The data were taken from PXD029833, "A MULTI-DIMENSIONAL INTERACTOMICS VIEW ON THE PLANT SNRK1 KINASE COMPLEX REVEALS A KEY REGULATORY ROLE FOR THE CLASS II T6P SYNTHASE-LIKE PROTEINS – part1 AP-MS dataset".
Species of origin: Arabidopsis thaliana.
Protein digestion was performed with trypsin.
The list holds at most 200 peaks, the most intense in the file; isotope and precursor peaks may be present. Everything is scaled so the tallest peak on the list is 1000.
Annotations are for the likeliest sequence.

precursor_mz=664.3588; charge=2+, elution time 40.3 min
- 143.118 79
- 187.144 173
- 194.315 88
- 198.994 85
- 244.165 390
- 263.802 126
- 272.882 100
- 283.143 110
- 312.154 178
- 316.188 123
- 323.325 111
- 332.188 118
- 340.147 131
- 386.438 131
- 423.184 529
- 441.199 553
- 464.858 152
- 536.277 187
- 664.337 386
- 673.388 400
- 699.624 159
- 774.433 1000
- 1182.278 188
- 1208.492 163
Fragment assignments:
- 244.165: y2
- 673.388: y7
- 774.433: y8
- 340.147: b3
- 441.199: b4
- 423.184: b4-H2O
- 536.277: b5-H2O
- 312.154: a3
- 316.188: internal TIT
Sequences that fit: {"(-17.03)-QDITITGASTLPK": 0.90}
Chemical formula: C58H98N14O21; Explained intensity: 62%; Bonds covered: 5 of 12; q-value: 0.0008; Precursor neutral mass: 1326.703 Da; Residues the ladder does not order: Q1-I3, G7-L11, P12-K13